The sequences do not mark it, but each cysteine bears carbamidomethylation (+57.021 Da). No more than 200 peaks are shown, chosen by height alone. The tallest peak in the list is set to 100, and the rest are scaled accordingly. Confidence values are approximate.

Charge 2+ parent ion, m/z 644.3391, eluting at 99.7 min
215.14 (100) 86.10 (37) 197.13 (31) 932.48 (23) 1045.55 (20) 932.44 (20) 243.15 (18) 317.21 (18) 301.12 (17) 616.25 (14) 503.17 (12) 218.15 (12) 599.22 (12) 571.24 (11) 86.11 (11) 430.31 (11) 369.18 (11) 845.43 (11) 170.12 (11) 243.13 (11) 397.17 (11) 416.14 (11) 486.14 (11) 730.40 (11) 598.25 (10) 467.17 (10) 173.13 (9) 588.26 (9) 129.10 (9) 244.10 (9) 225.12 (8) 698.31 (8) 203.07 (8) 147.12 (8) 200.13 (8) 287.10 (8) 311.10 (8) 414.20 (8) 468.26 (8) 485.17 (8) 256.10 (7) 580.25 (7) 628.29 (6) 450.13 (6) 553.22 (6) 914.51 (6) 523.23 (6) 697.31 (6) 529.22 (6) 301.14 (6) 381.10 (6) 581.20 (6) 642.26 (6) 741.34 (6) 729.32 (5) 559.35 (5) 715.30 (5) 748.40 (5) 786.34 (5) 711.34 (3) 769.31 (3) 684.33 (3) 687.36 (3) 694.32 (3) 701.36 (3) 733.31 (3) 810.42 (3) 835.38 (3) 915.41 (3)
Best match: EIISDGNELVAK
Match confidence: 99%
Modified residues: none | Theoretical neutral mass: 1286.6718 Da | Precursor error: -6.3 ppm | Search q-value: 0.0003 | Measured neutral mass: 1286.664 Da
Fragment matches: {"147.12": "y1", "218.15": "y2", "317.21": "y3", "430.31": "y4", "559.35": "y5", "730.40": "y7", "845.43": "y8", "932.48": "y9", "1045.55": "y10", "243.13": "b2", "225.12": "b2-18", "711.34": "b7-18", "215.14": "a2", "287.10": "DGN internal", "301.12": "GNE internal", "414.20": "GNEL internal", "416.14": "DGNE internal"}

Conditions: The sample was digested using trypsin.